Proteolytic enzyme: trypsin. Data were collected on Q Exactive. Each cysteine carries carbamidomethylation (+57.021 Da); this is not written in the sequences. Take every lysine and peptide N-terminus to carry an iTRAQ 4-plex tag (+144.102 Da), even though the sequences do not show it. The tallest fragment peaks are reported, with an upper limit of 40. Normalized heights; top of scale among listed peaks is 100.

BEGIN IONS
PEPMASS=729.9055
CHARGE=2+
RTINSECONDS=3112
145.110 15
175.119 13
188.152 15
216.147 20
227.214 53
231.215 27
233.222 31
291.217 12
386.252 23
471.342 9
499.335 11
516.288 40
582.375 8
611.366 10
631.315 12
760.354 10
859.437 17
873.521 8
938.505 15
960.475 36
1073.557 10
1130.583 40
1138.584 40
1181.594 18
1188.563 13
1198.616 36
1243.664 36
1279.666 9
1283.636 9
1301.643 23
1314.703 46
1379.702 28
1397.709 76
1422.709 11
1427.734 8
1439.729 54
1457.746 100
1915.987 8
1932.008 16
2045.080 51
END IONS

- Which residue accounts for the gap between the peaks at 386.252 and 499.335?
  Measured gap 113.083 versus residue mass 113.084: a match to leucine or isoleucine (L/I).

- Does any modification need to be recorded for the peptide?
  No, none to report.

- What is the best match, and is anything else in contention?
  - ALGLTVEDAQAAR - near certain, 99%

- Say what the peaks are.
  175.12 -> y1, 516.29 -> y5, 631.32 -> y6, 760.35 -> y7, 960.48 -> y9, 1073.56 -> y10, 1130.58 -> y11, 1243.66 -> y12, 216.15 -> b1, 386.25 -> b3, 499.34 -> b4, 582.38 -> b5-H2O, 188.15 -> a1, 471.34 -> a4, 145.11 -> tag ion

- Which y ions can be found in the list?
  y1, y5, y6, y7, y9, y10, y11 and y12.

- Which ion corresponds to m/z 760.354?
  The ion y7 accounts for m/z 760.354: the last 7 residues (EDAQAAR), charge 1+.

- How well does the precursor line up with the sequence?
  Taking 729.9053 as the calculated m/z, the error equals +0.3 ppm.

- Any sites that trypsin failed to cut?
  None.